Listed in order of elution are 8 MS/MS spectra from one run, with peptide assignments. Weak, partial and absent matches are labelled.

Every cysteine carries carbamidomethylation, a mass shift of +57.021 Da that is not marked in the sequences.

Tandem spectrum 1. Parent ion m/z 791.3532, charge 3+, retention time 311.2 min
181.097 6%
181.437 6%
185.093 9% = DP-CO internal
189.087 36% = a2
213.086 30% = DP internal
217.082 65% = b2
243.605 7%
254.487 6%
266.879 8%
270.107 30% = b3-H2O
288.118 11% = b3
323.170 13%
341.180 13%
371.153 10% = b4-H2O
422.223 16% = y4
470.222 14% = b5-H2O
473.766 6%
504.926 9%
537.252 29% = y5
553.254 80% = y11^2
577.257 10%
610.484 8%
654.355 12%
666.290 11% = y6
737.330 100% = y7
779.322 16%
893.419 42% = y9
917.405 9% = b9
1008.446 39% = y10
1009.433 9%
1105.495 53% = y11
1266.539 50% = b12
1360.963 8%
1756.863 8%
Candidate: SEATVKDGEFSDPDGVAEDSTSK as its M+1 isotope
Reliability: probable, 90%
PTMs: none
Bonds covered: 10 of 22
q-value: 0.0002

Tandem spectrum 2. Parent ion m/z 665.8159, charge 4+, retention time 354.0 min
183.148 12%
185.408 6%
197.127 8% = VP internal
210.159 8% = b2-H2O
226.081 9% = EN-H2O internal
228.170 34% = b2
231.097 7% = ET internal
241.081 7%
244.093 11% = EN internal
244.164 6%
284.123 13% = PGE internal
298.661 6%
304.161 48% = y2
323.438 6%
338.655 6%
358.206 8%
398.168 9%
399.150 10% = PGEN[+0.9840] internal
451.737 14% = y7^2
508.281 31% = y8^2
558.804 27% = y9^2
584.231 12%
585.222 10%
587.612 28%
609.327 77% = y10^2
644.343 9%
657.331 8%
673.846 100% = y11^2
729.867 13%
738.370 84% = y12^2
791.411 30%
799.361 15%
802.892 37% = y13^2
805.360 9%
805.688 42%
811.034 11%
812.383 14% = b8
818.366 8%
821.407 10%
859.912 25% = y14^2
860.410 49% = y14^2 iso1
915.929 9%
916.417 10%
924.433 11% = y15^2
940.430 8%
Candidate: KVPGEN[+0.9840]GEENEEETTIAIREEER as its M+1 isotope
Reliability: probable, 85%
PTMs: deamidation on N6
Bonds covered: 11 of 22

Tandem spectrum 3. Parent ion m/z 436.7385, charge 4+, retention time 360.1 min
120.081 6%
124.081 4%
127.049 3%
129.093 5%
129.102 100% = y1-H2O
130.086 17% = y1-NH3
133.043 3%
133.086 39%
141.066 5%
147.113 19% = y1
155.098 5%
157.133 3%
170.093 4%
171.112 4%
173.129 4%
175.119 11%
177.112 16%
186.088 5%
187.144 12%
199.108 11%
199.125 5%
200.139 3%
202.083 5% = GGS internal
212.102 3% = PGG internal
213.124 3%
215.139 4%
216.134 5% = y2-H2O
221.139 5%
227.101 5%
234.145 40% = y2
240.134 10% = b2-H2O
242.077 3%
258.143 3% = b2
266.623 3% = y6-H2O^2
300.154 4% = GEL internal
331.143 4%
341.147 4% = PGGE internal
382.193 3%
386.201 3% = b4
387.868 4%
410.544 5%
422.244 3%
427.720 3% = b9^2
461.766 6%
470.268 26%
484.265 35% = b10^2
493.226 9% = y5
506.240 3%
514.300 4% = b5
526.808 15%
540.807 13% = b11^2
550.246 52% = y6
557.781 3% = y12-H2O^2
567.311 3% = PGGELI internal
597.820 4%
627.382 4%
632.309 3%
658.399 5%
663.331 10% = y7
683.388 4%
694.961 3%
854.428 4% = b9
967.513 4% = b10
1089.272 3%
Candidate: KEGAKPGGELILGGSDSK as its M+1 isotope
Reliability: secure, 99%
PTMs: none
Bonds covered: 10 of 17
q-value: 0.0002

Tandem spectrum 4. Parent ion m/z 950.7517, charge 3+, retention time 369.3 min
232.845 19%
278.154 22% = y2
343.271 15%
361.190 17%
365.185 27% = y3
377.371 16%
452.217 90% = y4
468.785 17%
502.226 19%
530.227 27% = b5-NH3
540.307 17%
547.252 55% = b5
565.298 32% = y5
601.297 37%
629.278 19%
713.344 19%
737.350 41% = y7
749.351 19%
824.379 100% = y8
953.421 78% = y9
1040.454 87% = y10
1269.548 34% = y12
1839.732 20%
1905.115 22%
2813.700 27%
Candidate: GLDNFVFETEANENTQSESGDISSMK as its M+1 isotope
Reliability: probable, 85%
PTMs: none
Bonds covered: 10 of 25
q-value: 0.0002

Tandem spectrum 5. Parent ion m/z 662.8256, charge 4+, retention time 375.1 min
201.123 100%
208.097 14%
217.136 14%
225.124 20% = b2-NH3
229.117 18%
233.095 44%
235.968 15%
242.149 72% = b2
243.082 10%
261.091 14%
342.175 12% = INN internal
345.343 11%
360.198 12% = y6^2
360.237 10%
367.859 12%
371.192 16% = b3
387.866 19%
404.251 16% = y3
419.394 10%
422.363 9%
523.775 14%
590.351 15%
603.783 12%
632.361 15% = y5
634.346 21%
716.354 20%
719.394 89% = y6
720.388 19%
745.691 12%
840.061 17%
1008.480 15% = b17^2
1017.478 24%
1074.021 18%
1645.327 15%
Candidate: LQEMINNLKDEEEDNLSLDKEK as its M+1 isotope
Reliability: uncertain, 45%
Alternative assignments: LQEMIN[+0.9840]NLKDEEEDNLSLDKEK, outside chance, 5%
Deamidation and a 13C precursor both add about 1 Da.

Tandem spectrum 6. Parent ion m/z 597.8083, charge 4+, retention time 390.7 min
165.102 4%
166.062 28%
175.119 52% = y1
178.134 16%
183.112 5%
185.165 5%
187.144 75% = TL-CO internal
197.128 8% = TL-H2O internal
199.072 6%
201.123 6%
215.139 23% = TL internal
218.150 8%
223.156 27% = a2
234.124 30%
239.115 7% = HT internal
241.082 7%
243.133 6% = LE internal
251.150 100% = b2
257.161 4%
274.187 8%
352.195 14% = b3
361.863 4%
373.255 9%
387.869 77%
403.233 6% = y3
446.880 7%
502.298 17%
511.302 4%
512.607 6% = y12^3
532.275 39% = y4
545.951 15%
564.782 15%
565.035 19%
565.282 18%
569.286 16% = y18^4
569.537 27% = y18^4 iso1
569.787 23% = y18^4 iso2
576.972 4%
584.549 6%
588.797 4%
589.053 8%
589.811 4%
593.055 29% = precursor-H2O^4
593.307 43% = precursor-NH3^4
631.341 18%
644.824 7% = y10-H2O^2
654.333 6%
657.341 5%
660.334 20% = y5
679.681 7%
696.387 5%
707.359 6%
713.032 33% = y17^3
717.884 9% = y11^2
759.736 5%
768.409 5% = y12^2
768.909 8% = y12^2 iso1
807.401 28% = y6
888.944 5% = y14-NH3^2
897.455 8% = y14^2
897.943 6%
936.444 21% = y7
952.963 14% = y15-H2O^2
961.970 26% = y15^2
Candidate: LHTLEEETKELKEFQELDR as its M+1 isotope
Reliability: secure, 99%
PTMs: none
Bonds covered: 13 of 18
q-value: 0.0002

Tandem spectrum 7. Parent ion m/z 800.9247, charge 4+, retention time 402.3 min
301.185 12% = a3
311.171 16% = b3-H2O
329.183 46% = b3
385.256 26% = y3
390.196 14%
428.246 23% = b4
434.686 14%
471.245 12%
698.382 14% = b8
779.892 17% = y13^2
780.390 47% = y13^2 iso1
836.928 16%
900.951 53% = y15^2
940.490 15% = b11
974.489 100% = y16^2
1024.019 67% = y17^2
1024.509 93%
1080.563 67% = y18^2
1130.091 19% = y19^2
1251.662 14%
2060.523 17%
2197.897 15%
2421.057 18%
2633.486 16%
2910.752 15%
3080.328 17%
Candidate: NTLVAAGAGGQVLVFELSEEATERELEPIR as its M+2 isotope
Reliability: probable, 90%
PTMs: none
Bonds covered: 10 of 29
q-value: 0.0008

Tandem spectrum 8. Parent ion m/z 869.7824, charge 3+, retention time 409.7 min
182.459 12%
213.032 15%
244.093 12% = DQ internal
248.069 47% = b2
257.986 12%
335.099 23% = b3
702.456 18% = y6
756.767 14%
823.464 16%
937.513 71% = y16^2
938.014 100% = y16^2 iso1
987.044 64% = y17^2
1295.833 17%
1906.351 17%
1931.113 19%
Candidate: SCSADLVTQTDQEVEKLIISTLR as its M+1 isotope
Reliability: uncertain, 60%

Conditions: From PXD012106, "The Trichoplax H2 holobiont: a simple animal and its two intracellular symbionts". The sample analysed here came from Trichoplax sp. H2. Experimental condition: material: whole animals. The proteins had been digested by trypsin. MS/MS on Q Exactive, fragmentation by HCD.